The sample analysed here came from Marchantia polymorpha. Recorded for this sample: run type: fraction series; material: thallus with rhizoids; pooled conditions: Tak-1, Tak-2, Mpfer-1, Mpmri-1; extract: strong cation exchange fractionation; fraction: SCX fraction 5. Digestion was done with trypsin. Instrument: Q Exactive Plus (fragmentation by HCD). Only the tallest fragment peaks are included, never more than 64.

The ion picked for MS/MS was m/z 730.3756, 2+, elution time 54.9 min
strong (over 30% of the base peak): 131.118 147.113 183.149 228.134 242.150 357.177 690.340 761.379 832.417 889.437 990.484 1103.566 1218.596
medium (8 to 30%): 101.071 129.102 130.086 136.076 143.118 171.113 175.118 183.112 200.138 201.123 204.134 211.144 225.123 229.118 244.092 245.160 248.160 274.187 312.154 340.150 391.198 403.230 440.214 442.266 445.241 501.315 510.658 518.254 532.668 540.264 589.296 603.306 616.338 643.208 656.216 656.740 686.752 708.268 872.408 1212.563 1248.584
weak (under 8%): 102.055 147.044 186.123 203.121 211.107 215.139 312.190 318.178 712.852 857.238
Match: LQDLTQATADEVR, 99%
PTMs: none; Share of listed intensity explained: 53%; Bonds covered: 11 of 12; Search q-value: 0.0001; Neutral mass: 1458.737 Da
Marked peaks: 101.071 -> imm Q | 102.055 -> imm E | 175.118 -> y1 | 201.123 -> internal DL-CO | 215.139 -> internal LT | 225.123 -> b2-NH3 | 229.118 -> internal DL | 242.150 -> b2 | 244.092 -> internal QD | 274.187 -> y2 | 340.150 -> b3-NH3 | 357.177 -> b3 | 403.230 -> y3 | 518.254 -> y4 | 589.296 -> y5 | 690.340 -> y6 | 761.379 -> y7 | 872.408 -> y8-NH3 | 889.437 -> y8 | 990.484 -> y9 | 1103.566 -> y10 | 1218.596 -> y11